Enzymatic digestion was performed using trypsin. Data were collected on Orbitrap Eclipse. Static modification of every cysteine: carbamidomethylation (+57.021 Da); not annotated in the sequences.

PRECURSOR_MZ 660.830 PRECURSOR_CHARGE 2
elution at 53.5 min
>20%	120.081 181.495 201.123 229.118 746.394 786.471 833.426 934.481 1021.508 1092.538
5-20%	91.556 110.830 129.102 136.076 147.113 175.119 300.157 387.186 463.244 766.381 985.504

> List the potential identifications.
1. DIASTSPAQAFGR, 0.99

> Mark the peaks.
120.081 is imm(F) | 175.119 is y1 | 201.123 is a2 | 229.118 is b2 | 300.157 is b3 | 387.186 is b4 | 746.394 is y7 | 833.426 is y8 | 934.481 is y9 | 1021.508 is y10 | 1092.538 is y11

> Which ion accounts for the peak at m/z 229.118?
m/z 229.118, ion b2, the first 2 residues (DI), charge 1+.

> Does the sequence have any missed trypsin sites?
There are none.

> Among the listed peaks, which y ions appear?
y1, y7, y8, y9, y10 and y11.